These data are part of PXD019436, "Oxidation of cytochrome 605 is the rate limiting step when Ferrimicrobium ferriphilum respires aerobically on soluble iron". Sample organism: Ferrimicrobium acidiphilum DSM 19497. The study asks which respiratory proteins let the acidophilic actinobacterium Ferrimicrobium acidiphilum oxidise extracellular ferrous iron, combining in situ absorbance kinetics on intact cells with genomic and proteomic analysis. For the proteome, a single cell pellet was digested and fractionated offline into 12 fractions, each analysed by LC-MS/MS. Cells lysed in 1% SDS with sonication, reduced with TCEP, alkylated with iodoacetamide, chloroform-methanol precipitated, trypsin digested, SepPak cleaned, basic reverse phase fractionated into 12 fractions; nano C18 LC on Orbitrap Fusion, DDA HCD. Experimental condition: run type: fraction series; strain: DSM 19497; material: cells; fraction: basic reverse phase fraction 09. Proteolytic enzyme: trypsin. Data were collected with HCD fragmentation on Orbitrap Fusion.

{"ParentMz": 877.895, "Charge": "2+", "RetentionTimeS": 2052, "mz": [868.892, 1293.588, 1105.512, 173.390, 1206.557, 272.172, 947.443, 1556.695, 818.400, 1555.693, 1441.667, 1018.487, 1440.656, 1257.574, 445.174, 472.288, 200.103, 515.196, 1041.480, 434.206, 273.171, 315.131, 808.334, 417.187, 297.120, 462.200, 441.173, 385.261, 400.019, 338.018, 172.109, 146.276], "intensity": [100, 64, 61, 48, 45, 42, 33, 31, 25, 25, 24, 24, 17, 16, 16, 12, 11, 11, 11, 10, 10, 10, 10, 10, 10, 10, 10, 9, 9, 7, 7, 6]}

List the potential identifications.
QADFSTSAEC[Carbamidomethyl]WSLPR
ID confidence: very high

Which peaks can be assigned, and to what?
* 172.109 = a2
* 200.103 = b2
* 272.172 = y2
* 297.120 = b3-H2O
* 315.131 = b3
* 385.261 = y3
* 434.206 = a4
* 445.174 = b4-NH3
* 462.200 = b4
* 472.288 = y4
* 818.400 = y6
* 868.892 = precursor-H2O 2+
* 947.443 = y7
* 1018.487 = y8
* 1105.512 = y9
* 1206.557 = y10
* 1293.588 = y11
* 1440.656 = y12
* 1441.667 = y12 M+1
* 1555.693 = y13
* 1556.695 = y13 M+1

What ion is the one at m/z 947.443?
That's y7 at m/z 947.443, in other words the last 7 residues (ECWSLPR), charge 1+.